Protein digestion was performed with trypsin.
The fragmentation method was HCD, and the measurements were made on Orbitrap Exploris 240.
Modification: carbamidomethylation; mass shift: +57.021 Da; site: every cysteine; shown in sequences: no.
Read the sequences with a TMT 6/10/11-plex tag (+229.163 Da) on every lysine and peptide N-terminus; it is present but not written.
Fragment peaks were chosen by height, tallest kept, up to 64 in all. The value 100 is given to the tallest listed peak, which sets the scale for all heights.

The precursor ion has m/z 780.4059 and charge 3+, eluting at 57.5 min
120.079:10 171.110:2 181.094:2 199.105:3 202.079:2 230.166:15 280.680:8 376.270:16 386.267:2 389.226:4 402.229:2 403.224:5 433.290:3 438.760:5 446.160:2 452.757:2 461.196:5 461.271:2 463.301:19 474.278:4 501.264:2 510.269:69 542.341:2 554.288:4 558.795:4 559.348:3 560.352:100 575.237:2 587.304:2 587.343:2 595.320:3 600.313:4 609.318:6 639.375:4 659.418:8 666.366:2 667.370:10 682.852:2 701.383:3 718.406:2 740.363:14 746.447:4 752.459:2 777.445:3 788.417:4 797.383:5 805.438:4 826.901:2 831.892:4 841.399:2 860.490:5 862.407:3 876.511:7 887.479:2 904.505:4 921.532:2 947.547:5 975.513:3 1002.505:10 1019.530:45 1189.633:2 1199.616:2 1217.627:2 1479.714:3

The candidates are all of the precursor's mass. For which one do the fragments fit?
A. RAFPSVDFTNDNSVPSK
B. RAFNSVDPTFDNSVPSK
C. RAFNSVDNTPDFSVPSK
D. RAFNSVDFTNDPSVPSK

The answer is B.

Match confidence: 99%
Fragment ions:
- imm. F, 120.08
- int PT-CO, 171.11
- int PT-H2O, 181.09
- int PT, 199.11
- int NS, 202.08
- cleaved tag, 230.17
- y3 2+, 280.68
- y1, 376.27
- b1, 386.27
- b5 2+, 403.22
- b6 2+, 452.76
- int DPTF, 461.20
- y2, 463.30
- b7-H2O 2+, 501.26
- b7 2+, 510.27
- y3-H2O, 542.34
- b8 2+, 558.80
- y3, 560.35
- int PTFDN, 575.24
- b3-NH3, 587.34
- b9-H2O 2+, 600.31
- b9 2+, 609.32
- y4, 659.42
- b10 2+, 682.85
- b4-NH3, 701.38
- b4, 718.41
- b11 2+, 740.36
- y5, 746.45
- a5, 777.45
- b5-NH3, 788.42
- b12 2+, 797.38
- b5, 805.44
- b13-H2O 2+, 831.89
- y6, 860.49
- a6, 876.51
- b6-NH3, 887.48
- b6, 904.51
- y7, 975.51
- b7-NH3, 1002.51
- b7, 1019.53
- a9, 1189.63
- b9-H2O, 1199.62
- b9, 1217.63
- b11, 1479.71